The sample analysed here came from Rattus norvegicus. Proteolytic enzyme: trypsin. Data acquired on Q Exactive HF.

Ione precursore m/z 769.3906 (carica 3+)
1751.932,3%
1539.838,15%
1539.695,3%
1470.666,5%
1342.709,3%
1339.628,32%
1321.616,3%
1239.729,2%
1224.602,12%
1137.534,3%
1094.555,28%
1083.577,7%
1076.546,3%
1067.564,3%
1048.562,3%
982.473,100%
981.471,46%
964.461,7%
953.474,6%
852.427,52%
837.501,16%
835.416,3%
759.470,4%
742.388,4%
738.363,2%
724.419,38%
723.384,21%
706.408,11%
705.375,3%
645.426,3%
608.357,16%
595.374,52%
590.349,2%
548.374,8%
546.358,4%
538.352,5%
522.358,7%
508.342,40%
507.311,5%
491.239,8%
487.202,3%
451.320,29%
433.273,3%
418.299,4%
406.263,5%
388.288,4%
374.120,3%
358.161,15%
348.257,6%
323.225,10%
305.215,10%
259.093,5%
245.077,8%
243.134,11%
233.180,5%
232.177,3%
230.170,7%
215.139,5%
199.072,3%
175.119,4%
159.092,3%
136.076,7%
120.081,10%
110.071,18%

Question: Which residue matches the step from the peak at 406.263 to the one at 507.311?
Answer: Observed difference: 101.048. Matching residue: threonine (T). Residue mass: 101.048.

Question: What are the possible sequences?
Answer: {"(tmtpro)-TTTN(deam)EELEDMLESGK(tmtpro)": 0.99}

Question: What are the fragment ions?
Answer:
| m/z | ion |
|---|---|
| 852.427 | b5 |
| 595.374 | y3 |
| 981.471 | b6 |
| 508.342 | y2 |
| 724.419 | y4 |
| 451.320 | y1 |
| 1094.555 | b7 |
| 723.384 | b4 |
| 837.501 | y5 |
| 608.357 | b3 |
| 358.161 | LED internal |
| 706.408 | y4-H2O |
| 243.134 | EL internal |
| 305.215 | intact tag |
| 245.077 | N(deam)E internal |
| 1083.577 | y7 |
| 953.474 | a6 |
| 507.311 | b2 |
| 406.263 | b1 |
| 259.093 | EE internal |
| 215.139 | EL-CO internal |
| 1076.546 | b7-H2O |
| 487.202 | N(deam)EEL internal |
| 705.375 | b4-H2O |
| 374.120 | N(deam)EE internal |
| 590.349 | b3-H2O |

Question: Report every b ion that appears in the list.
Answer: b1, b2, b3, b4, b5, b6 and b7.

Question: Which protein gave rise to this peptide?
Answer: Syntaxin-1B (Stx1b, P61265), residues 158 to 172.

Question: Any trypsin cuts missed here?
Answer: Zero missed sites.